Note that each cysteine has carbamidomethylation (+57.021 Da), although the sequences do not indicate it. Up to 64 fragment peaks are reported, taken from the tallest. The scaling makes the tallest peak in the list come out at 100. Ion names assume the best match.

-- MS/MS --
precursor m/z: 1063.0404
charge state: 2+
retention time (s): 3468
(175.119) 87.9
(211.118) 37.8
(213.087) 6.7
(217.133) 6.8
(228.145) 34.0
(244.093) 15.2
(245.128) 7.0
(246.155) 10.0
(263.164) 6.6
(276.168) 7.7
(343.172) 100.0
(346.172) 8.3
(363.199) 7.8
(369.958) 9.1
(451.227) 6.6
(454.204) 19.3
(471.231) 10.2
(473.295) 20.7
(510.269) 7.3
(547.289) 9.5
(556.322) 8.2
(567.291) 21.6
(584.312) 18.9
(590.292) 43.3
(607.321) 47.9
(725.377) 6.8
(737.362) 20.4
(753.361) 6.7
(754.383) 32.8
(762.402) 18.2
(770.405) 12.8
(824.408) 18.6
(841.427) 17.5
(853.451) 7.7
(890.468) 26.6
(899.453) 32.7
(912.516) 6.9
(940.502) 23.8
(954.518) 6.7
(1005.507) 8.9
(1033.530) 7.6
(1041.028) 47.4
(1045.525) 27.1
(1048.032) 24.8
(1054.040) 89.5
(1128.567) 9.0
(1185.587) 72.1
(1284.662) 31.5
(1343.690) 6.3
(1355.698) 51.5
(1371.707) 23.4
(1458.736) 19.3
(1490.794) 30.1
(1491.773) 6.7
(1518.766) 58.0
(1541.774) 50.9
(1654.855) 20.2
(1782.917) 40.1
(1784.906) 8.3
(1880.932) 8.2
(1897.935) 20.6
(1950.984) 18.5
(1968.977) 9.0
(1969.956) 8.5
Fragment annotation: [(175.119, "y1"), (211.118, "b2-NH3"), (217.133, "int FP-CO"), (228.145, "b2"), (244.093, "int DQ"), (245.128, "int FP"), (276.168, "y2"), (343.172, "b3"), (346.172, "y3-NH3"), (363.199, "y3"), (454.204, "b4-NH3"), (471.231, "b4"), (510.269, "y4"), (556.322, "a5"), (567.291, "b5-NH3"), (584.312, "b5"), (590.292, "y5-NH3"), (607.321, "y5"), (737.362, "y6-NH3"), (753.361, "b6-NH3"), (754.383, "y6"), (770.405, "b6"), (824.408, "b7-NH3"), (841.427, "b7"), (853.451, "y7"), (940.502, "b8"), (954.518, "y8"), (1054.040, "precursor-H2O^2+"), (1128.567, "y10"), (1185.587, "y11"), (1284.662, "y12"), (1355.698, "y13"), (1371.707, "b13"), (1518.766, "b14"), (1541.774, "y14"), (1654.855, "y15"), (1782.917, "y16"), (1880.932, "y17-NH3"), (1897.935, "y17"), (1950.984, "b18")]
Best candidate: ARDQIWAVGSSTVFPFSTR 0.99
Mods: none | Chemical formula: C96H145N27O28 | Intensity explained: 76% | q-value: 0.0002 | Specificity: one end was not made by the enzyme | Residues whose order the peaks leave open: A1-R2

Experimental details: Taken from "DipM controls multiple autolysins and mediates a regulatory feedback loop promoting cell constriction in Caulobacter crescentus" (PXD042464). Sample origin: Caulobacter vibrioides. The sample: strain: NA1000 derivative; material: cells; extract: anti-FLAG co-immunoprecipitation after formaldehyde crosslinking. Digestion protease: trypsin. Mass spectrometer: Q Exactive Plus. Fragmentation method: HCD.